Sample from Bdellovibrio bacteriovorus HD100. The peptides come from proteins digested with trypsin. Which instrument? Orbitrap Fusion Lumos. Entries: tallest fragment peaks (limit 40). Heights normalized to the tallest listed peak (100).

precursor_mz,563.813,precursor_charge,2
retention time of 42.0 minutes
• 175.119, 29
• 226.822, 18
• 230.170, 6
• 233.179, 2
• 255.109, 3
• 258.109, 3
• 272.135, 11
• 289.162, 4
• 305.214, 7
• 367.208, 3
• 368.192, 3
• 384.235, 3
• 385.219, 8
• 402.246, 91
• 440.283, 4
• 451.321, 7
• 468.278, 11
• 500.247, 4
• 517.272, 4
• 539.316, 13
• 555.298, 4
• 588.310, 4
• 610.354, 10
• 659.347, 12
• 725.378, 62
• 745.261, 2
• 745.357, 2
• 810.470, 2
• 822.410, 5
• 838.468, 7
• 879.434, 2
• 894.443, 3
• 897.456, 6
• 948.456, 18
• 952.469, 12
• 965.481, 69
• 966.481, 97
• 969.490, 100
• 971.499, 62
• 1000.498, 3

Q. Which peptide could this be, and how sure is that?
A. (tmtpro)-YAADLNR, 99%

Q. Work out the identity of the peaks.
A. 175.119 y1 | 258.109 internal AAD | 272.135 y2-17 | 289.162 y2 | 305.214 cleaved tag | 384.235 y3-18 | 385.219 y3-17 | 402.246 y3 | 440.283 a1 | 468.278 b1 | 500.247 y4-17 | 517.272 y4 | 539.316 b2 | 555.298 prec-17(2+) | 588.310 y5 | 610.354 b3 | 659.347 y6 | 725.378 b4 | 810.470 a5 | 838.468 b5